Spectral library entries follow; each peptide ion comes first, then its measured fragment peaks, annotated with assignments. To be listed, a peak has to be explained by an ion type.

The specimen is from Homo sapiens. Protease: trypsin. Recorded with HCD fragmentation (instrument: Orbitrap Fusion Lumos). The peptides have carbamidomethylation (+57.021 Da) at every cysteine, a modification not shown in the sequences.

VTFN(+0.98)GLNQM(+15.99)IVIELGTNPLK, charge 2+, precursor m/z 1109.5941
173.13 17 a2
183.11 14 b2-H2O
183.15 18 internal-PL-CO
201.12 26 b2
211.14 16 internal-PL
243.11 15 internal-NQ
260.20 14 y2
263.10 15 internal-FN(+0.98)
285.16 11 internal-GLN
320.13 27 internal-FN(+0.98)G
325.19 11 internal-NPL
330.18 16 b3-H2O
357.25 85 y3
364.15 19 internal-TFN(+0.98)
390.15 20 internal-NQM(+15.99)
421.17 11 internal-TFN(+0.98)G
454.27 14 y4-NH3
471.29 24 y4
488.25 9 internal-QM(+15.99)IV
502.23 14 b5-H2O
503.23 15 internal-LNQM(+15.99)
572.34 14 y5
605.33 14 a6
615.32 12 b6-H2O
629.36 71 y6
633.32 10 b6
729.36 11 b7-H2O
730.35 9 b7-NH3
742.45 58 y7
747.37 11 b7
853.47 17 y8-H2O
857.42 12 b8-H2O
858.41 9 b8-NH3
871.49 77 y8
875.43 12 b8
984.57 100 y9
1005.45 15 b9-NH3
1022.46 9 b9
1083.64 100 y10
1196.72 54 y11
1279.76 41 y12-CH4SO
1343.76 22 y12
1471.81 16 y13
1521.86 42 y14-CH4SO
1585.86 23 y14
1586.86 26 y14 M+1
Match probability: 0.95

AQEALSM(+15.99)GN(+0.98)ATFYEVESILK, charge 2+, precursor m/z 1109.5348
172.11 34 a2
183.08 44 b2-NH3
200.10 89 b2
260.20 41 y2
312.12 35 b3-NH3
329.15 83 b3
383.16 24 b4-NH3
400.18 52 b4
460.31 42 y4
589.35 38 y5
688.43 27 y6
817.46 44 y7
980.52 56 y8
1127.58 41 y9
1228.64 33 y10
1299.67 43 y11
1471.73 100 y13
1641.80 38 y15-CH4SO
1642.80 48 y15-CH4SO M+1
1705.80 38 y15
Match probability: 0.98